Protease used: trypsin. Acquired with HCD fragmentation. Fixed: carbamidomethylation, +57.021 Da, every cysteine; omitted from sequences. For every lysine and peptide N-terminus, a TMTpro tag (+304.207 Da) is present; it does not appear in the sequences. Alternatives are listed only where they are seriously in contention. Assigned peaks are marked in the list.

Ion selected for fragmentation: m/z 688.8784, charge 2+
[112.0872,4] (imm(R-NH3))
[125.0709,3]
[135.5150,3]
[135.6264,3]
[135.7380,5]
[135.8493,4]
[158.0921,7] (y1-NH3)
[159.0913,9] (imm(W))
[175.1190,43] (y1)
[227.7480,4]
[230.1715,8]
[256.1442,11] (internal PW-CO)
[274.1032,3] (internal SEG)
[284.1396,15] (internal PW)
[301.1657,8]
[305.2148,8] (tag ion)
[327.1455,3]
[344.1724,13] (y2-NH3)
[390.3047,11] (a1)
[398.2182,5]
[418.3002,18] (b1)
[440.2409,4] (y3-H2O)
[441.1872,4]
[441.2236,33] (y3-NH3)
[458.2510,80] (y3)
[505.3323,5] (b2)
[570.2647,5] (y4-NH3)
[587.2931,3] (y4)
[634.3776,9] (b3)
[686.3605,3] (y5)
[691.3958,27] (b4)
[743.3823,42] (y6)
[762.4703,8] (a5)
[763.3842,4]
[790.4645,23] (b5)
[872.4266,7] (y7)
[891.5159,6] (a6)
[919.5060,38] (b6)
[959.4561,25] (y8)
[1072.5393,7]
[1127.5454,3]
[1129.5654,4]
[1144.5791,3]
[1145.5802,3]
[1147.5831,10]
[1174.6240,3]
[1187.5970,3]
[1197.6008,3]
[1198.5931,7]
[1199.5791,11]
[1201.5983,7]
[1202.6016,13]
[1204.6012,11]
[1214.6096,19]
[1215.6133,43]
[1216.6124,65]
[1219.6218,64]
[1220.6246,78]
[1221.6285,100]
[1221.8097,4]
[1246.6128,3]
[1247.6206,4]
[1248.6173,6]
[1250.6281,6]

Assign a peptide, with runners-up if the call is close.
LSEGVEPWR [confident]

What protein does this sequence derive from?
Histone acetyltransferase KAT6A (KAT6A, Q92794), residues 940 to 948.

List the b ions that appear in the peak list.
b1, b2, b3, b4, b5 and b6.